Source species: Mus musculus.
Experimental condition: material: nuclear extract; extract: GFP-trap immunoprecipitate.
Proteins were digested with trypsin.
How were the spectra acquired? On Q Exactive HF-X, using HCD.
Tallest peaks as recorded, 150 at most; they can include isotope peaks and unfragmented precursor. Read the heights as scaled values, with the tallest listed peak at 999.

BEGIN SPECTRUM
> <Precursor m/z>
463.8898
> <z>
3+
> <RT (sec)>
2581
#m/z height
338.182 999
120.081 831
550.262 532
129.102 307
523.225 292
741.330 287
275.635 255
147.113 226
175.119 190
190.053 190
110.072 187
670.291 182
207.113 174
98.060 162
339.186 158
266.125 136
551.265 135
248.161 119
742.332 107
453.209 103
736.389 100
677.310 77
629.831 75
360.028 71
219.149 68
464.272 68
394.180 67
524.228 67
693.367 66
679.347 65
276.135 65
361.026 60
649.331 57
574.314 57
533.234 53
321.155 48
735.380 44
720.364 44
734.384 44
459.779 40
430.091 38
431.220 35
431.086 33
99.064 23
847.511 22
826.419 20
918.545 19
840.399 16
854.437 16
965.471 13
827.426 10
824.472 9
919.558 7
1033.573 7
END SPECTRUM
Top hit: HQQEFAVPDYR - high, 99%
Modified residues: none
Formula: C62H88N18O19
Error: +0.2 ppm
Matched intensity: 68%
Backbone bonds with an ion: 9 of 10
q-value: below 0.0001
Source protein: Nuclear receptor corepressor 1 (Ncor1, Q60974)
Peak identities: 110.072 Imm-H; 120.081 Imm-F; 175.119 y1; 266.125 b2; 275.635 y4^2; 276.135 y4^2+i; 321.155 y2-NH3; 338.182 y2; 339.186 y2+i; 394.180 b3; 453.209 y3; 523.225 b4; 524.228 b4+i; 533.234 y4-NH3; 550.262 y4; 551.265 y4+i; 649.331 y5; 670.291 b5; 720.364 y6; 741.330 b6; 742.332 b6+i; 840.399 b7